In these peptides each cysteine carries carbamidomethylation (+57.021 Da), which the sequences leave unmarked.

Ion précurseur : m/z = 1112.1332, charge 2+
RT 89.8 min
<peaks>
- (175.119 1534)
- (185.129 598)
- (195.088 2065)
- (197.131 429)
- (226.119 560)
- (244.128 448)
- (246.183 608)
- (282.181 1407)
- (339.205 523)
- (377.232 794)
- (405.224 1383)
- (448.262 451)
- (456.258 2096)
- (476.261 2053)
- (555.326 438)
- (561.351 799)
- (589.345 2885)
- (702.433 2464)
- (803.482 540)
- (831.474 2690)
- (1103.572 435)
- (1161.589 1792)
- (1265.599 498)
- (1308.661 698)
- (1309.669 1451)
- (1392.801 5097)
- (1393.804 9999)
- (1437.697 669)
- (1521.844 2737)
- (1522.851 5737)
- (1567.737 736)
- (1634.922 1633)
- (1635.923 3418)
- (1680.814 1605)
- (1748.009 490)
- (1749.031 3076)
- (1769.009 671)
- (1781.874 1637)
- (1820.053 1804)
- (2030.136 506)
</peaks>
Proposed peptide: HGPIALIEPGQPVFVLVPSPR 0.90
Mods: none
Molecular formula: C105H167N27O26
Calculated mass: 2222.2576 Da
Mass error: -2.6 ppm
Observed mass: 2222.252 Da
Annotated peaks:
175.119 y(1)
456.258 y(4)
555.326 y(5)
1392.801 y(13)
1521.844 y(14)
1634.922 y(15)
1748.009 y(16)
195.088 b(2)
405.224 b(4)
476.261 b(5)
589.345 b(6)
702.433 b(7)
831.474 b(8)
377.232 a(4)
561.351 a(6)
803.482 a(8)
282.181 internal PIA
339.205 internal GPIA

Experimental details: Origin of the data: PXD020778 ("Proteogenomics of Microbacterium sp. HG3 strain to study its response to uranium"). Species sampled: Microbacterium sp. Recorded for this sample: strain: HG3. Digestion protease: trypsin. Measured on Q Exactive HF.